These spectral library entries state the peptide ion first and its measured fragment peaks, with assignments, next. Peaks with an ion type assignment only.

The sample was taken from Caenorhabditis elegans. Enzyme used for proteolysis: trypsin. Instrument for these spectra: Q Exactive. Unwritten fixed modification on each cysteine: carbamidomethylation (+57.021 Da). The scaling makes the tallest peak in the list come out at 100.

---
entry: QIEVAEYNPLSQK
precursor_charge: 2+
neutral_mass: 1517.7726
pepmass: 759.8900
mz: [129.102, 147.113, 214.155, 225.124, 242.150, 353.182, 354.165, 362.201, 453.234, 524.272, 572.339, 849.438, 978.492, 1049.534, 1148.573]
rel_int: [100, 19, 40, 8, 23, 6, 23, 15, 8, 5, 22, 22, 14, 38, 7]
ion: ["y1-H2O", "y1", "a2", "b2-NH3", "b2", "b3-H2O", "b3-NH3", "y3", "b4-NH3", "b5-NH3", "y5", "y7", "y8", "y9", "y10"]
P(correct): 0.99